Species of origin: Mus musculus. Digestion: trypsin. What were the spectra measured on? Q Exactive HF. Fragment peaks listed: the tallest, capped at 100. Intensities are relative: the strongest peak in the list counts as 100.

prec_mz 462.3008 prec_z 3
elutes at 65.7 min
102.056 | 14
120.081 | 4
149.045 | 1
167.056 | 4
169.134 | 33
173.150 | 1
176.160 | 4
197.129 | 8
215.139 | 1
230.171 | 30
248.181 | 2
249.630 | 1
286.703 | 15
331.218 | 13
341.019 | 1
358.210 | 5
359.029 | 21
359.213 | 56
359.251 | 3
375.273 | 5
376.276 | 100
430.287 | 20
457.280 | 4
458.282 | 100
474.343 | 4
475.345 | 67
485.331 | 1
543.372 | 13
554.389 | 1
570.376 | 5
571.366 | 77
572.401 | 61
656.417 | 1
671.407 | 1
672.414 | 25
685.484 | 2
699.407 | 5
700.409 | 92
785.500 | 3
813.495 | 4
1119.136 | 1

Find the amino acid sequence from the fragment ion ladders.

Since the precursor at m/z 462.3008 has charge 3+, its neutral mass is 1383.881 Da.

Beginning at water plus a proton (19.018), read the y ions from the C-terminus:
y1 376.276: +357.258 = K(+229.16)
y2 475.345: +99.069 = V
y3 572.401: +97.056 = P
y4 685.484: +113.083 = L/I
From the final y ion to the full peptide (MH+): 699.40 = a stretch that the mass alone does not identify

b ladder as read from the N-terminus, with a proton (1.007) as the base:
b1 359.213: +358.206 = E with the terminal +229.16
b2 458.282: +99.069 = V
b3 571.366: +113.084 = L/I
b4 700.409: +129.043 = E
b5 813.495: +113.086 = L/I
(MH+ - H2O) less the final b ion: 553.38 = a stretch that the mass alone does not identify

So the match is (+229.16)-EVIELPVK(+229.16), and its mass works out to 1383.874 Da. The ladders do not distinguish L from I.

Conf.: 0.99
Fragment annotation: 376.28 (y1) | 475.35 (y2) | 572.40 (y3) | 286.70 (y3(2+)) | 685.48 (y4) | 359.21 (b1) | 458.28 (b2) | 571.37 (b3) | 700.41 (b4) | 813.50 (b5) | 359.25 (y1-NH3) | 554.39 (y3-H2O) | 331.22 (a1) | 430.29 (a2) | 543.37 (a3) | 672.41 (a4) | 785.50 (a5) | 169.13 (int. PV-CO) | 197.13 (int. PV) | 102.06 (imm. E) | 230.17 (intact tag)